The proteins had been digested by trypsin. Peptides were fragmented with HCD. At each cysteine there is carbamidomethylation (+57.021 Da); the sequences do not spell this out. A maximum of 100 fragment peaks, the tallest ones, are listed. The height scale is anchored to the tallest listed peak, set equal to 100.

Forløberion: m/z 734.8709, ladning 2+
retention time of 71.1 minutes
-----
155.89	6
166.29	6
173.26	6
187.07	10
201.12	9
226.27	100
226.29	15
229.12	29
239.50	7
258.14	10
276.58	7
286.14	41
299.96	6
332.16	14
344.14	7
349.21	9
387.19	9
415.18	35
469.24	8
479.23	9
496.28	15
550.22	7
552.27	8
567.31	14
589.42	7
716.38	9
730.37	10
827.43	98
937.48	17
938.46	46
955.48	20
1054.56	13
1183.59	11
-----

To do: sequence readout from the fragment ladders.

Precursor m/z = 734.8709, charge = 2+, neutral mass = 1467.727 Da.

For the y series, read from the C-terminus and start from water plus a proton (19.018):
y ion 349.21: +330.19 = an unresolved gap
y ion 496.28: +147.07 = F
y ion 567.31: +71.03 = A
y ion 730.37: +163.06 = Y
y ion 827.43: +97.06 = P
y ion 955.48: +128.05 = Q
y ion 1054.56: +99.08 = V
y ion 1183.59: +129.03 = E
End of the y ladder to MH+: 285.14 = a gap that could be E + R, or V + W

b series, N-terminal residue first, counted from a proton (1.007):
b ion 187.07: +186.06 = a gap that could be W, or A + D, or E + G
b ion 286.14: +99.07 = V
b ion 415.18: +129.04 = E

From these steps alone: {186.06}VEVQPYAF{330.19}.

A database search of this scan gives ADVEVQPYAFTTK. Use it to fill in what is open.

186.06 Da is AD, whose residues add up to 186.064.
330.19 Da is TTK, whose residues add up to 330.190.
The peptide's calculated mass is 1467.725 Da.

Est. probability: 99%
Peak labels:
349.21: y3 +TTK
496.28: y4 +F
567.31: y5 +A
730.37: y6 +Y
827.43: y7 +P
955.48: y8 +Q
1054.56: y9 +V
1183.59: y10 +E
187.07: b2 +AD
286.14: b3 +V
415.18: b4 +E
937.48: y8-H2O
938.46: y8-NH3
469.24: y8-H2O 2+
258.14: a3
387.19: a4
201.12: internal VE-CO
229.12: internal VE
332.16: internal PYA
344.14: internal DVE
479.23: internal PYAF